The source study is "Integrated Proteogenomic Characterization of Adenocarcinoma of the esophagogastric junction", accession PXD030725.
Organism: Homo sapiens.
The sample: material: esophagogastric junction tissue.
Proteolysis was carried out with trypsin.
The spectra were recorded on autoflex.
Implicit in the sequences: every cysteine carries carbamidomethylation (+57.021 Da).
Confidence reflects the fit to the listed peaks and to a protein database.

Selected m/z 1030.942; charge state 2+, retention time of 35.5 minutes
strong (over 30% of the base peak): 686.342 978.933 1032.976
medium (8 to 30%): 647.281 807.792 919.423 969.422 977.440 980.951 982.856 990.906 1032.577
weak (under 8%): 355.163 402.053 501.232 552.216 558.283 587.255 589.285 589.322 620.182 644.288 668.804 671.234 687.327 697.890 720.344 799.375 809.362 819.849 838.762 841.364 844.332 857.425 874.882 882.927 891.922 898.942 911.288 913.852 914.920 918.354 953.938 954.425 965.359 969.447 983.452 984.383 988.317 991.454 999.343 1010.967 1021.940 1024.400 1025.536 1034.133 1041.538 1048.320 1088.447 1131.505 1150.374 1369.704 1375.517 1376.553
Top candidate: ILTEDDDEDDDVPEGVER (outside chance)
Precursor neutral mass: 2059.869 Da
Peak identities: 589.285 y5, 686.342 y6, 687.327 b6, 1021.940 p-H2O++, 1375.517 b12